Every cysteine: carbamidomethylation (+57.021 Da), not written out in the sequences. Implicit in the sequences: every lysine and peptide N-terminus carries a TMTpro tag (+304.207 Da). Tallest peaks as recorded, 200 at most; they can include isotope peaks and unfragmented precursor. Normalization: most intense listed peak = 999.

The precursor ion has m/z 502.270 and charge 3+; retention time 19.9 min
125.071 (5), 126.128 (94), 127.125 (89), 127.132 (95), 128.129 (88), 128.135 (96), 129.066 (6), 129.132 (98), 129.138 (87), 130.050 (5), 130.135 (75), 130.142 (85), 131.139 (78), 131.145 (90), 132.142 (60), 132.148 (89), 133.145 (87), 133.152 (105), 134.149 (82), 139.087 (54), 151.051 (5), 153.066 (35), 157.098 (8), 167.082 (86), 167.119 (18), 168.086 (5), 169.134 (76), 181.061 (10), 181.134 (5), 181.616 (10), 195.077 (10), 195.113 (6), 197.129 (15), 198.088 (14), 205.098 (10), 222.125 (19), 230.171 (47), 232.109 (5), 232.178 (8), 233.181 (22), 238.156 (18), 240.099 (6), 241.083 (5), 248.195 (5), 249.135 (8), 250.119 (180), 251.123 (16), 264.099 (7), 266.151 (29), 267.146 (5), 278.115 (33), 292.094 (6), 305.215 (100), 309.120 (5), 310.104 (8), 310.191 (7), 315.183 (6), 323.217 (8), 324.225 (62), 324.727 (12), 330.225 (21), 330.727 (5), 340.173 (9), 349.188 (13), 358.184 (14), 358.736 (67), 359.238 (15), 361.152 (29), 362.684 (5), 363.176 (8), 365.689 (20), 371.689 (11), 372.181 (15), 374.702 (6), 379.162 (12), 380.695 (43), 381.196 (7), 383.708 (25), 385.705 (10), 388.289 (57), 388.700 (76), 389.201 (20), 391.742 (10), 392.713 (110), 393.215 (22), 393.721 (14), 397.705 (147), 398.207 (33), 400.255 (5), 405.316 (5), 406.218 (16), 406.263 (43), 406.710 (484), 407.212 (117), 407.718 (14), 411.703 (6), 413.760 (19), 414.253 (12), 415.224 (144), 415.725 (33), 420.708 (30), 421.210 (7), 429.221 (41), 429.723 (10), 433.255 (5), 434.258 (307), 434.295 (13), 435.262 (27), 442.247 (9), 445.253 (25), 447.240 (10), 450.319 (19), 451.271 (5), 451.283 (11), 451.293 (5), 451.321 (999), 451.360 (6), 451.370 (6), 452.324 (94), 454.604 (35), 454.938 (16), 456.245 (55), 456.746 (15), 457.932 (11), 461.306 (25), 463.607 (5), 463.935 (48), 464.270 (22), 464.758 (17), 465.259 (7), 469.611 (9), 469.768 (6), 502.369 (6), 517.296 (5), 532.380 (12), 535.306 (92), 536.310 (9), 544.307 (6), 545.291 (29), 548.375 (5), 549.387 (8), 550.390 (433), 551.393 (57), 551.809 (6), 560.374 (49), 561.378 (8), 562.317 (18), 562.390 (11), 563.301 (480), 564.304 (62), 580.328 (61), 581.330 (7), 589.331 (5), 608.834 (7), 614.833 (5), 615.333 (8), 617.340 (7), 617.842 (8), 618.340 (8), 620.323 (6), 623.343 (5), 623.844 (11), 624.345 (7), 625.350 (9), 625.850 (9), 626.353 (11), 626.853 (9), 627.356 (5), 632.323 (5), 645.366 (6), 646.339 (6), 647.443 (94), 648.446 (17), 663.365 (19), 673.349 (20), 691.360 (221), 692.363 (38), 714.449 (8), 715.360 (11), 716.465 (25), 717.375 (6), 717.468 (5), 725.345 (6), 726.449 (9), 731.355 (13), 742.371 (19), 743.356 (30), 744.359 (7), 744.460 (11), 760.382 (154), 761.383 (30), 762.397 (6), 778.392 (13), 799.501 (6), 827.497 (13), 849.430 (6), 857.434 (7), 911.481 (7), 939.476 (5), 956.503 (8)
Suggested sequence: EEQS(+79.97)PVK
Chance of being right: 99%
PTMs: phosphorylation on S4
Chemical formula: C50[13C]14H108N11[15N]4O23P
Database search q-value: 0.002
Organism: Mus musculus
Order not fixed by the main ion series: none
Assigned peaks: 451.321 y1 | 563.301 b2 | 550.390 y2 | 434.258 b1 | 691.360 b3 | 760.382 b4-H3PO4 | 133.152 reporter ion | 305.215 tag ion | 129.132 reporter ion | 128.135 reporter ion | 127.132 reporter ion | 126.128 reporter ion | 647.443 y3 | 452.324 y1 isotope | 535.306 a2 | 131.145 reporter ion | 132.148 reporter ion | 127.125 reporter ion | 128.129 reporter ion | 129.138 reporter ion | 133.145 reporter ion | 130.142 reporter ion | 134.149 reporter ion | 131.139 reporter ion | 169.134 int. PV-CO | 130.135 reporter ion | 358.736 y4-H3PO4++ | 324.225 y3++ | 564.304 b2 isotope | 132.142 reporter ion | 551.393 y2 isotope | 406.263 a1 | 692.363 b3 isotope | 761.383 b4-H3PO4 isotope | 545.291 b2-H2O | 435.262 b1 isotope | 716.465 y4-H3PO4 | 673.349 b3-H2O | 663.365 a3 | 648.446 y3 isotope | 197.129 int. PV | 359.238 y4-H3PO4++ isotope | 434.295 y1-NH3 | 324.727 y3++ isotope | 532.380 y2-H2O | 536.310 a2 isotope | 469.611 parent-H3PO4+++ | 956.503 b6-H3PO4 | 857.434 b5-H3PO4 | 717.468 y4-H3PO4 isotope

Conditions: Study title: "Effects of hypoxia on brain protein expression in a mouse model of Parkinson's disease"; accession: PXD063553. The material is from Mus musculus. The sample: strain: C57BL/6J; material: substantia nigra; extract: phosphopeptide enrichment (Fe-NTA); method: TMTpro multiplex, Orbitrap LC-MS/MS; mixed conditions: alpha-synuclein monomer or preformed fibril injection, normoxia (21% oxygen) or hypoxia (11% oxygen). The protease here was trypsin. Fragmentation technique: HCD.